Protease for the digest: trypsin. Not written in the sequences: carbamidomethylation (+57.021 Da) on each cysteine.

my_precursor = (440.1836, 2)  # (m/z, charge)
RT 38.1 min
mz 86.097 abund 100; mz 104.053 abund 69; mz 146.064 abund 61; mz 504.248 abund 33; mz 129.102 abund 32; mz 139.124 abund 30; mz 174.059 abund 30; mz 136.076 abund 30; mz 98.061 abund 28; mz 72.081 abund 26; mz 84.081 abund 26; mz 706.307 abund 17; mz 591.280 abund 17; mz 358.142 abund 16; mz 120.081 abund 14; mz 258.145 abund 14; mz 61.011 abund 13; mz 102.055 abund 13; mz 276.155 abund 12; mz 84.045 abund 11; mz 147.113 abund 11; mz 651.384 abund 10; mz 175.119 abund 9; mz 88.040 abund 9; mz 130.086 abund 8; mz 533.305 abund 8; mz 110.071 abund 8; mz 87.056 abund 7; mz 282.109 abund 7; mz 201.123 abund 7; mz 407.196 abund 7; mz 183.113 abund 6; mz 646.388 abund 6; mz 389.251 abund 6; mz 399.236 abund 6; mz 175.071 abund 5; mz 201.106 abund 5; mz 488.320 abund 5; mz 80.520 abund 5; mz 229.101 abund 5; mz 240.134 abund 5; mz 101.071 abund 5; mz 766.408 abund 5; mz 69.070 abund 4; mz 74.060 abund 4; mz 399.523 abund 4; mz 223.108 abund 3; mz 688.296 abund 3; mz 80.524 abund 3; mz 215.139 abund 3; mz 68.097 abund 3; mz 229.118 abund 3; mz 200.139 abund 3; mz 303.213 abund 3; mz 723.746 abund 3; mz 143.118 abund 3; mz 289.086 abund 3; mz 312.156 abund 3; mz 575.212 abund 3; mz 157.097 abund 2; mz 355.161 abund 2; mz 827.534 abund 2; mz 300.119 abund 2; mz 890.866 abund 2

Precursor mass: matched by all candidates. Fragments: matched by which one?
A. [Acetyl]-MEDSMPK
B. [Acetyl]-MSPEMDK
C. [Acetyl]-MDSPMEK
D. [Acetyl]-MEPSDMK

The answer is C, [Acetyl]-MDSPMEK.

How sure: 0.99
Annotated peaks:
mz,ion
147.113,y1
276.155,y2
407.196,y3
504.248,y4
591.280,y5
706.307,y6
174.059,b1
289.086,b2
129.102,y1-H2O
130.086,y1-NH3
258.145,y2-H2O
688.296,y6-H2O
146.064,a1
282.109,DSP-H2O internal
300.119,DSP internal
358.142,PME internal
84.045,Imm-E-H2O
84.081,Imm-K-NH3
88.040,Imm-D
102.055,Imm-E
104.053,Imm-M